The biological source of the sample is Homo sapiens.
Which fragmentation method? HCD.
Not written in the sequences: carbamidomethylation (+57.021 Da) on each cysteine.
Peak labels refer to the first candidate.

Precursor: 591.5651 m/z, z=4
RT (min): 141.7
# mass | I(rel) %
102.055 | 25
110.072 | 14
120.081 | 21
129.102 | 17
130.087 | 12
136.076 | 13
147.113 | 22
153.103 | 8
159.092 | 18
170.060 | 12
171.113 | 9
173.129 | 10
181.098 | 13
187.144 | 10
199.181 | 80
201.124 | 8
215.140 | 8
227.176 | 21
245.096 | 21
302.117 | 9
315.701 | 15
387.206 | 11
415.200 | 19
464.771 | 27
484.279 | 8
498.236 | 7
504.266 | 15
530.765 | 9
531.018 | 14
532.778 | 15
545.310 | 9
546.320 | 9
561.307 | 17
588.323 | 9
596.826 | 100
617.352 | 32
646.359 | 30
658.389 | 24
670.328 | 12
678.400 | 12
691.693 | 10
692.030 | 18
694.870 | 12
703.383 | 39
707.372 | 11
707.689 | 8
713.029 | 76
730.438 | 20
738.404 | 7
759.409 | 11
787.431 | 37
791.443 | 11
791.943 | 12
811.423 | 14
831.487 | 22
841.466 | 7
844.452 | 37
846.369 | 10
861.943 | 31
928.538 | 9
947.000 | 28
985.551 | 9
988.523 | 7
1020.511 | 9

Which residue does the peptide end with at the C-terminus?
Residue: lysine (K).

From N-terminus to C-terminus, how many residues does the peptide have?
21 amino acid residues.

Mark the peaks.
102.055 imm(E), 120.081 imm(F), 129.102 y1-H2O, 130.087 y1-NH3, 147.113 y1, 171.113 internal GI, 173.129 internal IS-CO, 187.144 internal IT-CO, 199.181 a2, 201.124 internal IS, 215.140 internal IT, 227.176 b2, 245.096 internal PM[+15.9949], 302.117 internal PM[+15.9949]G, 415.200 internal IPM[+15.9949]G, 561.307 y9++, 596.826 y10++, 646.359 y11++, 694.870 y12-NH3++, 703.383 y12++, 713.029 y19+++, 811.423 y14++, 861.943 y15++, 947.000 y17++, 1020.511 y18++

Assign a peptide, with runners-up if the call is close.
LIPM[+15.9949]GITSENVAERFGISREK (99%)

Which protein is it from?
3-ketoacyl-CoA thiolase, peroxisomal (ACAA1, P09110), residues 178 to 198.

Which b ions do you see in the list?
b2.